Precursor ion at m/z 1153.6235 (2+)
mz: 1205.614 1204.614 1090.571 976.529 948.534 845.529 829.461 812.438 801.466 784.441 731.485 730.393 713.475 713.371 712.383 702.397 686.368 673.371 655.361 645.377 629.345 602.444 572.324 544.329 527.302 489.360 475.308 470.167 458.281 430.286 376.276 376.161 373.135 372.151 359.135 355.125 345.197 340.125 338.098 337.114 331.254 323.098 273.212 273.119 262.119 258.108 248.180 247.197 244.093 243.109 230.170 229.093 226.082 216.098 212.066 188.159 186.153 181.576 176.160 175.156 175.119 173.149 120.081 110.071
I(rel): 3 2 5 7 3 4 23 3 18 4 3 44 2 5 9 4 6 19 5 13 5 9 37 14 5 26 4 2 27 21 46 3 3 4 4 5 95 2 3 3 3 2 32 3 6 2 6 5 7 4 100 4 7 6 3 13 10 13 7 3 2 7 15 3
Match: (+229.16)-DLNTGVFNNQENEILK(+229.16)
Match probability: 99%
Modified residues: a TMT 6/10/11-plex tag on the N-terminus and a TMT 6/10/11-plex tag on K16; Chemical formula: C95[13C]8H166N24[15N]2O33; Calculated mass: 2305.2320 Da; Share of listed intensity explained: 81%; Bonds covered: 14 of 15; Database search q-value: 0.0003; Protein match: Potassium/sodium hyperpolarization-activated cyclic nucleotide-gated channel 1 (Hcn1, O88704); Position in protein: 597-612; Organism: Mus musculus; Precursor neutral mass: 2305.232 Da; Residues whose order the peaks leave open: Q10-E11
Assignments:
- 230.170: intact tag
- 345.197: b1
- 376.276: y1
- 730.393: b5
- 572.324: b3
- 458.281: b2
- 489.360: y2
- 829.461: b6
- 430.286: a2
- 673.371: b4
- 801.466: a6
- 120.081: imm F
- 544.329: a3
- 645.377: a4
- 712.383: b5-H2O
- 602.444: y3
- 244.093: internal EN
- 976.529: b7
- 226.082: internal EN-H2O
- 262.119: internal FN
- 216.098: internal NT
- 355.125: internal ENE-H2O
- 1090.571: b8
- 655.361: b4-H2O
- 713.371: b5-NH3
- 702.397: a5
- 845.529: y5
- 372.151: internal NQE
- 243.109: internal NQ
- 229.093: internal NN
- 731.485: y4
- 1205.614: b9 isotope
- 373.135: internal ENE
- 948.534: a7
- 812.438: b6-NH3
- 273.119: internal NTG
- 376.161: internal FNN
- 713.475: y4-H2O
- 1204.614: b9
- 258.108: internal QE

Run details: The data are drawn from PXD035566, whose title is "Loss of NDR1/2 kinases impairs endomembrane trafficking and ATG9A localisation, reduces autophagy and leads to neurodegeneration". The origin of the sample is Mus musculus. Conditions of this sample: strain: C57BL/6J background; material: hippocampus; time: postnatal day 20; extract: total proteome (phospho-enrichment flow-through), high-pH reversed-phase fraction; tmt mix: 5 control and 5 Ndr1/2 double knockout hippocampi; fraction: high-pH fraction 4. Proteins were subjected to digestion with trypsin. The peptide ions were fragmented by HCD; the mass spectrometer was Orbitrap Eclipse.